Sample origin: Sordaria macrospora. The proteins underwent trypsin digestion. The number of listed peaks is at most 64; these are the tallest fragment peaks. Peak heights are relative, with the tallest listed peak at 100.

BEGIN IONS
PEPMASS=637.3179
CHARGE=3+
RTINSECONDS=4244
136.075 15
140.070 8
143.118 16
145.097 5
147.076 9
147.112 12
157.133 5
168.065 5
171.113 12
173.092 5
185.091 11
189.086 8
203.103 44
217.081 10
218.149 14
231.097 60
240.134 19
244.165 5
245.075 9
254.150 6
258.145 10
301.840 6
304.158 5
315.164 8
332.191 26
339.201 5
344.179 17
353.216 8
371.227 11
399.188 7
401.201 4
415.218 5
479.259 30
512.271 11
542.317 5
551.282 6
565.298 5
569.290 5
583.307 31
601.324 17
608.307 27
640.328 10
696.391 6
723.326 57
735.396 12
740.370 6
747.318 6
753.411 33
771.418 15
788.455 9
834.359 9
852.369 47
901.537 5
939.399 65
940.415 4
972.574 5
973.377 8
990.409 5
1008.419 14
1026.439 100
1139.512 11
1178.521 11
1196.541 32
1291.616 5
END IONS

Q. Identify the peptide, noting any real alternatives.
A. TEIASVLGLSSEDEFNAK
Estimated confidence: 0.99

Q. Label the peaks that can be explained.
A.
143.118: LG-CO internal
147.112: y1
171.113: LG internal
189.086: SE-CO internal
203.103: a2
217.081: SE internal
218.149: y2
231.097: b2
240.134: y4 2+
245.075: ED internal
258.145: ASV internal
315.164: y3-NH3
332.191: y3
344.179: b3
371.227: IASV internal
401.201: EIAS internal
415.218: b4
479.259: y4
583.307: b6-H2O
601.324: b6
608.307: y5
696.391: b7-H2O
723.326: y6
753.411: b8-H2O
771.418: b8
834.359: y7-H2O
852.369: y7
939.399: y8
1008.419: y9-H2O
1026.439: y9
1139.512: y10
1178.521: y11-H2O
1196.541: y11
1291.616: y12-H2O

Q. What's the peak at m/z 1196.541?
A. The signal at m/z 1196.541 corresponds to y11, namely the last 11 residues (GLSSEDEFNAK), charge 1+.

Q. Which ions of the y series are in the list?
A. y1, y2, y3, y4, y5, y6, y7, y8, y9, y10 and y11.